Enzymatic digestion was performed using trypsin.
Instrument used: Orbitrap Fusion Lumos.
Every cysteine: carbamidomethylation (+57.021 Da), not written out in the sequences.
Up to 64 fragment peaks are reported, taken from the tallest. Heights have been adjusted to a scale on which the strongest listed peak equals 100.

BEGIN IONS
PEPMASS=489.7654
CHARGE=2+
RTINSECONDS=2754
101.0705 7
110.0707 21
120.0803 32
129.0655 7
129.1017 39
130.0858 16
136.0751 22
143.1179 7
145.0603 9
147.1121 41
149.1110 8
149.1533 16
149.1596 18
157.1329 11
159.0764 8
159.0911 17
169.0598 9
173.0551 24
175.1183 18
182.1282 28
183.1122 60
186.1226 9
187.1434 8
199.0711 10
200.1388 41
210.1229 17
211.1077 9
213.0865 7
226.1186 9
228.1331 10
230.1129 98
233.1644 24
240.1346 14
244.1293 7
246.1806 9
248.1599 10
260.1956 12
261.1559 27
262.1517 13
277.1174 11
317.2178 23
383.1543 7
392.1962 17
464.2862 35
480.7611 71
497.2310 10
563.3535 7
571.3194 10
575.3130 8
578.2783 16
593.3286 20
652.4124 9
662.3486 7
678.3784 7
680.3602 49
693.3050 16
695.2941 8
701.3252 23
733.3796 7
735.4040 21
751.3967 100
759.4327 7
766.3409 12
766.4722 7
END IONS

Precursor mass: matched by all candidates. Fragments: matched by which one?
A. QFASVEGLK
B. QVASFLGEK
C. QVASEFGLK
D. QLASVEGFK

Best fit: C
b and y ion matches: 3 for A, 5 for B, 8 for C and 1 for D.

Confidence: 99%
Assignments: y1 147.1121; y2 260.1956; y3 317.2178; y4 464.2862; y5 593.3286; y6 680.3602; y7 751.3967; b2 228.1331; y1-H2O 129.1017; y1-NH3 130.0858; y5-H2O 575.3130; y6-H2O 662.3486; y7-H2O 733.3796; b2-H2O 210.1229; b2-NH3 211.1077; b5-H2O 497.2310; b7-H2O 701.3252; a1 101.0705; a2 200.1388; precursor-H2O^2 480.7611; internal AS 159.0764; internal EF 277.1174; imm(F) 120.0803